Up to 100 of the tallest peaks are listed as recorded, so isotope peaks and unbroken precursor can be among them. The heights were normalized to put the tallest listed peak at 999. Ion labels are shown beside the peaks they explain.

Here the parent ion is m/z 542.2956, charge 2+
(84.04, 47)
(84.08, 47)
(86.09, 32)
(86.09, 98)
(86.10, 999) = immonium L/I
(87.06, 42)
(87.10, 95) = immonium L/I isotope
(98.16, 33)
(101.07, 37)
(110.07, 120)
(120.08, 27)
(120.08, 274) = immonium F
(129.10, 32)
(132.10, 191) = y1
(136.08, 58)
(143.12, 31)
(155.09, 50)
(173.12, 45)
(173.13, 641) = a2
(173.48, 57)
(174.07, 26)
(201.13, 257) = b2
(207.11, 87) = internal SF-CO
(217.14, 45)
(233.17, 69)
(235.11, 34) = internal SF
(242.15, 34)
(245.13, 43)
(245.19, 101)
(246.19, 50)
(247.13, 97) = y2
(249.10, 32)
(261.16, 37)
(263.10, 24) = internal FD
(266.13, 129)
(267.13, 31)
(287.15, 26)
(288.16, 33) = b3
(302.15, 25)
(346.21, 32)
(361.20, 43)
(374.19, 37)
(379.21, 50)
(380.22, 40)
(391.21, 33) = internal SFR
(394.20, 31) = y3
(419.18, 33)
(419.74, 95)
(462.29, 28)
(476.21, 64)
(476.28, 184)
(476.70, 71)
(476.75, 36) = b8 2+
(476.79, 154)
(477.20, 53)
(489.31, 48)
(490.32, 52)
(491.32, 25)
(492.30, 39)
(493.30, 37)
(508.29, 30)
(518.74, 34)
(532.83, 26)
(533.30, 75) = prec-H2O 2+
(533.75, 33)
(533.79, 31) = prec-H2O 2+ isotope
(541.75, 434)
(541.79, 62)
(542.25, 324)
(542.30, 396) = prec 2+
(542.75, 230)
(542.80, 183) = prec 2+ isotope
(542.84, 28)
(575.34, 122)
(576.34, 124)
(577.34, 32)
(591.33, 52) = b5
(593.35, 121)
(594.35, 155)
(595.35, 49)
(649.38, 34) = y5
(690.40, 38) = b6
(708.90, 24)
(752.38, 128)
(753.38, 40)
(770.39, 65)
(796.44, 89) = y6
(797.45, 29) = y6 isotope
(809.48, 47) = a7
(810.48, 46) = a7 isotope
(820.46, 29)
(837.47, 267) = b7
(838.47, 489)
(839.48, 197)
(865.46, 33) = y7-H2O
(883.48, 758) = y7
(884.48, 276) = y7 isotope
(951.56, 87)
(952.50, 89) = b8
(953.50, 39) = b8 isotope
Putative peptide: SLSFRVFDL (confidence 99%)
Modifications: none
Molecular formula: C51H78N12O14
Calculated mass: 1082.5760 Da
Matched intensity: 50%
Cleavages seen: 7 of 8
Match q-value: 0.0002
Protein: Procollagen C-endopeptidase enhancer 1 (PCOLCE, Q15113)
Location: 76-84
Species: Homo sapiens
Precursor neutral mass: 1082.577 Da
Probable second peptide in the scan: HQILTPFLL (2+, m/z 541.32): 245.19 y2 | 266.13 b2 | 379.21 b3 | 489.31 y4 | 492.30 b4 | 593.35 b5

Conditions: The biological source of the sample is Homo sapiens. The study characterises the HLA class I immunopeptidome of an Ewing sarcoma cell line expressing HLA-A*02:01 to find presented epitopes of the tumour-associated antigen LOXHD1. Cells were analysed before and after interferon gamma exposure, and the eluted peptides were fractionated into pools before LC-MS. Sample details: run type: fraction series; strain: SK-N-MC expressing HLA-A*02:01; material: cells; health: Ewing sarcoma; treatment: interferon gamma; dose: 100 IU/mL; time: 24 h; extract: HLA class I peptides (bb7.2 immunoprecipitation); fraction: 1. No enzymatic digestion preceded the measurement of these peptides. Fragmentation: HCD; instrument: Orbitrap Fusion.